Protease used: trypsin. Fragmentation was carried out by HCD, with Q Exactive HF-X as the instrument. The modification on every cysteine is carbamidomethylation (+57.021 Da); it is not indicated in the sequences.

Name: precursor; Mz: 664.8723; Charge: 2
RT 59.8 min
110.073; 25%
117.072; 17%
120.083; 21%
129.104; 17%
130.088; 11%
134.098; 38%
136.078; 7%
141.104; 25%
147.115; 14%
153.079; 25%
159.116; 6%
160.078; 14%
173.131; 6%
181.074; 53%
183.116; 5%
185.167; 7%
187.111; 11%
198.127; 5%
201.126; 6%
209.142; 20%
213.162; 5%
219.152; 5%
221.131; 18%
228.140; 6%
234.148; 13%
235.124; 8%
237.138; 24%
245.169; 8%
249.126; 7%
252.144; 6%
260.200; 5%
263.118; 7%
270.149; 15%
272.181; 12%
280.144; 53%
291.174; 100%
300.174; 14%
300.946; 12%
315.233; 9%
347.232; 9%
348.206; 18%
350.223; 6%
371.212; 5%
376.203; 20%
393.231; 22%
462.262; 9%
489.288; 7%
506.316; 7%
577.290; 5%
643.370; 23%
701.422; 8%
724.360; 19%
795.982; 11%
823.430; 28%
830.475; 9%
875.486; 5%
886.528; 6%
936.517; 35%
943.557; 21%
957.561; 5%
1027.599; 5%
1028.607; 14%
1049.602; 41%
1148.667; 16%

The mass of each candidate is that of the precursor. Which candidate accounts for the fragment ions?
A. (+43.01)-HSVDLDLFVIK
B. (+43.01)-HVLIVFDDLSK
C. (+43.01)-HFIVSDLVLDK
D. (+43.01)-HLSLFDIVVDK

(+43.01)-HVLIVFDDLSK, choice B. Matched b and y ions stand at 4 for A, 14 for B, 3 for C and 3 for D.

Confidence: high
Ion assignments: y(1) at 147.115, y(2) at 234.148, y(3) at 347.232, y(4) at 462.262, y(5) at 577.290, y(6) at 724.360, y(7) at 823.430, y(8) at 936.517, y(9) at 1049.602, y(10) at 1148.667, b(1) at 181.074, b(2) at 280.144, b(3) at 393.231, b(4) at 506.316, y(1)-H2O at 129.104, y(1)-NH3 at 130.088, a(1) at 153.079, internal LS-CO at 173.131, internal LS-H2O at 183.116, internal VL-CO at 185.167, internal LS at 201.126, internal VL at 213.162, immonium H at 110.073, immonium F at 120.083